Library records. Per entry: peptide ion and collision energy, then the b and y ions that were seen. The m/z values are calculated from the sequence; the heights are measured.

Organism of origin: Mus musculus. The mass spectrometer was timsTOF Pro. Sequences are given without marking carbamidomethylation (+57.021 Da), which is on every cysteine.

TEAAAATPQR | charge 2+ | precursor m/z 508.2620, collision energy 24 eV
373.172; 100 "b4",
302.135; 70 "b3",
501.278; 62 "y4",
785.426; 57 "y8",
515.246; 48 "b6",
714.389; 44 "y7",
572.315; 41 "y5",
643.352; 24 "y6",
400.230; 21 "y3"

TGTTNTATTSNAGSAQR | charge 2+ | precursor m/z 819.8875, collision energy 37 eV
992.476; 100 "y10",
703.348; 88 "y7",
518.268; 75 "y5",
589.305; 62 "y6",
748.347; 62 "b8",
790.380; 62 "y8",
475.215; 58 "b5",
891.428; 58 "y9",
461.247; 52 "y4",
647.299; 47 "b7",
1063.513; 47 "y11",
576.262; 45 "b6",
1050.470; 37 "b11",
849.395; 35 "b9",
936.427; 11 "b10"

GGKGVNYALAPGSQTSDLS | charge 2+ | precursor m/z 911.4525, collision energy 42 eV
891.405; 100 "y9",
931.500; 58 "b10",
962.443; 53 "y10",
650.299; 48 "y6",
747.378; 36 "b8",
860.462; 34 "b9",
676.341; 25 "b7",
399.235; 24 "b5",
1075.527; 15 "y11",
1028.552; 8 "b11",
1085.574; 7 "b12"

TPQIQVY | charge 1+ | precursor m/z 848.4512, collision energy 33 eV
409.208; 100 "y3",
568.309; 88 "b5",
667.377; 82 "b6",
440.250; 71 "b4",
747.404; 49 "y6",
522.292; 47 "y4",
327.166; 45 "b3",
650.351; 43 "y5"

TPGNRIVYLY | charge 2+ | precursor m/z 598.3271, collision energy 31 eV
738.426; 100 "b7",
997.547; 78 "y8",
901.489; 46 "b8",
940.525; 45 "y7",
1094.599; 42 "y9",
458.229; 42 "y3",
639.357; 38 "b6",
1014.573; 37 "b9",
526.273; 34 "b5",
670.381; 26 "y5",
826.482; 19 "y6",
295.165; 8 "y2"

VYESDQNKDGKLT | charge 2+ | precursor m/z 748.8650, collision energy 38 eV
418.266; 100 "y4",
661.388; 100 "y6",
392.182; 83 "b3",
903.489; 67 "y8",
1018.516; 67 "y9",
722.299; 53 "b6",
1079.464; 31 "b9"

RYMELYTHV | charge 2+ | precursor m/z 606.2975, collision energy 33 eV
957.450; 100 "b7",
693.339; 97 "b5",
856.402; 95 "b6",
580.255; 59 "b4",
356.193; 58 "y3",
519.256; 58 "y4",
1055.487; 35 "y8",
632.340; 29 "y5",
1094.509; 9 "b8"

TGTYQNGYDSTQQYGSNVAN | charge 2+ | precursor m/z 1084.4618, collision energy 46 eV
1087.433; 100 "b10",
551.246; 70 "b5",
1000.401; 68 "b9",
417.209; 60 "y4",
852.385; 60 "y8",
885.374; 57 "b8",
665.289; 46 "b6",
980.443; 37 "y9",
561.263; 27 "y6",
724.326; 27 "y7"

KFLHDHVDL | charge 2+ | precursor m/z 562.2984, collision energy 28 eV
483.256; 100 "y4",
641.341; 70 "b5",
995.495; 69 "y8",
735.342; 55 "y6",
778.399; 47 "b6",
848.426; 43 "y7",
877.468; 41 "b7",
526.314; 31 "b4",
598.283; 14 "y5"

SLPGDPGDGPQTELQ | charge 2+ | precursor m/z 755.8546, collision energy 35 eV
739.326; 100 "b8",
715.362; 99 "y6",
772.384; 93 "y7",
1041.485; 79 "y10",
470.225; 68 "b5",
796.347; 61 "b9",
490.251; 36 "y4",
1021.458; 18 "b11"